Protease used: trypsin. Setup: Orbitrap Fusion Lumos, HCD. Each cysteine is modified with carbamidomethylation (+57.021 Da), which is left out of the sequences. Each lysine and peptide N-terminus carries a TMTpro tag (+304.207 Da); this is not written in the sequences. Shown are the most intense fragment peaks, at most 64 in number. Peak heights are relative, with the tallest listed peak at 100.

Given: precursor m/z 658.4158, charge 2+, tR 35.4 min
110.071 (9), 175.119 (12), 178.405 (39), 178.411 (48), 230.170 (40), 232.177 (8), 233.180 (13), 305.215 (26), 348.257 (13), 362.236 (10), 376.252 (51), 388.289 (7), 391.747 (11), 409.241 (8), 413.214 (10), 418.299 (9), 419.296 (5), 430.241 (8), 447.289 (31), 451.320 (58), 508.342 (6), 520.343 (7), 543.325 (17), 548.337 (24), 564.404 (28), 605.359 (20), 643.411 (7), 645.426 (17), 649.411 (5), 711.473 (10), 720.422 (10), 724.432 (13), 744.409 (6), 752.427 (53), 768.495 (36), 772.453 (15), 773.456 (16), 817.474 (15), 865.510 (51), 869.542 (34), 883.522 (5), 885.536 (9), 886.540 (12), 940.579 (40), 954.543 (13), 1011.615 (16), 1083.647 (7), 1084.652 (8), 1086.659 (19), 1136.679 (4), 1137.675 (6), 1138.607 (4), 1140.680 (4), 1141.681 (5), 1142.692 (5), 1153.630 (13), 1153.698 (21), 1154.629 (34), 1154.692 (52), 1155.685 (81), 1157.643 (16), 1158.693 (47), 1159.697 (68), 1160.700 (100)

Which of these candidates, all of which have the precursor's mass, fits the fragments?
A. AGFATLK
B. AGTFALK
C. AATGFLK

C
Per candidate, the matched b and y ions number 6 for A, 6 for B and 12 for C.

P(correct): 0.99
Fragment annotation: intact tag 305.215, a1 348.257, b1 376.252, a2 419.296, b2 447.289, y1 451.320, a3 520.343, b3 548.337, y2 564.404, b4 605.359, p-H2O++ 649.411, y3 711.473, a5 724.432, b5 752.427, y4 768.495, b6 865.510, y5 869.542, y6 940.579
Probably mixed in: GPLAELPSAR [z=2] - y1 175.119, y4 430.241, y5 543.325, b4 643.411, b5 772.453, b6 885.536